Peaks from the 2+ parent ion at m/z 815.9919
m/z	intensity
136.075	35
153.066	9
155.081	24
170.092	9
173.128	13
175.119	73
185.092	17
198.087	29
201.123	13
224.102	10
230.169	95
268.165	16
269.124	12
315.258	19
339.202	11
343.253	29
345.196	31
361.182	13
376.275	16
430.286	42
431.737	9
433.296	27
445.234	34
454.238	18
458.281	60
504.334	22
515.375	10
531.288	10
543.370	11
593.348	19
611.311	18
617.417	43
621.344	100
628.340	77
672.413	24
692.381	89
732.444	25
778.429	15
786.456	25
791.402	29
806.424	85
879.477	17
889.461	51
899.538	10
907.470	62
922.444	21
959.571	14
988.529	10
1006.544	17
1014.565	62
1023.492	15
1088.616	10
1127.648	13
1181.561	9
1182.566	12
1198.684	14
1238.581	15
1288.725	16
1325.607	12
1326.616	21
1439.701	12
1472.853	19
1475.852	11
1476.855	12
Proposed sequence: (tmt)-LSIENLDLAGK(tmt), probability 99%
Modified residues: a TMT 6/10/11-plex tag on the N-terminus and a TMT 6/10/11-plex tag on K11
Molecular formula: C67[13C]8H129N15[15N]2O22
Mass error: -0.9 ppm
Explained intensity: 31%
Bonds covered: 10 of 10
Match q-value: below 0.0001
From protein: Phosphoglycerate kinase (Pgk, Q01604)
Taxon: Drosophila melanogaster
Measured neutral mass: 1629.969 Da
Residues whose order the peaks leave open: none
Peak assignments:
136.075	35	n/a
153.066	9	n/a
155.081	24	n/a
170.092	9	n/a
173.128	13	n/a
175.119	73	n/a
185.092	17	n/a
198.087	29	n/a
201.123	13	n/a
224.102	10	n/a
230.169	95	tag ion
268.165	16	n/a
269.124	12	n/a
315.258	19	a1
339.202	11	n/a
343.253	29	b1
345.196	31	n/a
361.182	13	n/a
376.275	16	y1
430.286	42	b2
431.737	9	n/a
433.296	27	y2
445.234	34	n/a
454.238	18	n/a
458.281	60	n/a
504.334	22	y3
515.375	10	a3
531.288	10	n/a
543.370	11	b3
593.348	19	n/a
611.311	18	n/a
617.417	43	y4
621.344	100	n/a
628.340	77	n/a
672.413	24	b4
692.381	89	n/a
732.444	25	y5
778.429	15	n/a
786.456	25	b5
791.402	29	n/a
806.424	85	n/a
879.477	17	n/a
889.461	51	n/a
899.538	10	b6
907.470	62	n/a
922.444	21	n/a
959.571	14	y7
988.529	10	n/a
1006.544	17	n/a
1014.565	62	b7
1023.492	15	n/a
1088.616	10	y8
1127.648	13	b8
1181.561	9	n/a
1182.566	12	n/a
1198.684	14	b9
1238.581	15	n/a
1288.725	16	y10
1325.607	12	n/a
1326.616	21	n/a
1439.701	12	n/a
1472.853	19	n/a
1475.852	11	n/a
1476.855	12	n/a

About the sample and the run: The sample derives from Drosophila melanogaster. Conditions of this sample: material: embryos; time: 18-24 h after egg laying; extract: anti-HA immunoprecipitation; mixed conditions: BRWD3-HA IP and Oregon-R control IP, 3 replicates each. Peptides were produced with trypsin as the protease. Mass spectrometer Orbitrap Fusion, fragmentation HCD.